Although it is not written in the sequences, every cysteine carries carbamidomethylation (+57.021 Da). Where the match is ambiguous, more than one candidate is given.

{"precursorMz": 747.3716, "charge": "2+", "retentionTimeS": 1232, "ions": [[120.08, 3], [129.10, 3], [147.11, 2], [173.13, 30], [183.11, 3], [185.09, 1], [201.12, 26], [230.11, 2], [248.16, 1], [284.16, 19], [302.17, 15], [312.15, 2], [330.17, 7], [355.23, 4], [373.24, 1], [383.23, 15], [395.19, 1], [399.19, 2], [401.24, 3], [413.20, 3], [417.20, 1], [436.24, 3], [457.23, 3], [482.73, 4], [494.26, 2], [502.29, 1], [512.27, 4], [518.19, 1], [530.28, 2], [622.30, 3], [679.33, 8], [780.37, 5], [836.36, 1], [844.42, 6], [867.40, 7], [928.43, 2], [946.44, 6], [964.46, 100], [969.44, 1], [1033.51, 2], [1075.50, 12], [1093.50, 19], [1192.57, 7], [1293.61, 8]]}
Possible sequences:
  SITVEPSTGGESTTK: 99%
Mods: none
Formula: C61H104N16O27
Calculated mass: 1492.7257 Da
Mass error: +2.0 ppm
Protein match: Ras guanine nucleotide exchange factor A (SMACR_02464, A0A8S8ZVK7)
Residues: 1112-1126
Organism: Sordaria macrospora
Residues whose order the peaks leave open: S1-I2, G10-E11, S12-T13
Ion assignments: 129.10 [y1-H2O], 147.11 [y1], 173.13 [a2], 183.11 [b2-H2O], 185.09 [internal PS], 201.12 [b2], 248.16 [y2], 284.16 [b3-H2O], 302.17 [b3], 312.15 [internal TVE-H2O], 330.17 [internal TVE], 373.24 [a4], 383.23 [b4-H2O], 401.24 [b4], 413.20 [internal VEPS], 436.24 [y4], 482.73 [y10^2], 502.29 [a5], 512.27 [b5-H2O], 530.28 [b5], 622.30 [y6], 679.33 [y7], 780.37 [y8], 867.40 [y9], 946.44 [y10-H2O], 964.46 [y10], 1075.50 [y11-H2O], 1093.50 [y11], 1192.57 [y12], 1293.61 [y13]

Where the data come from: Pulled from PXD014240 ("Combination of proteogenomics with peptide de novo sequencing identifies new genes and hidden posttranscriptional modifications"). Derived from Sordaria macrospora. Protein digestion was performed with trypsin.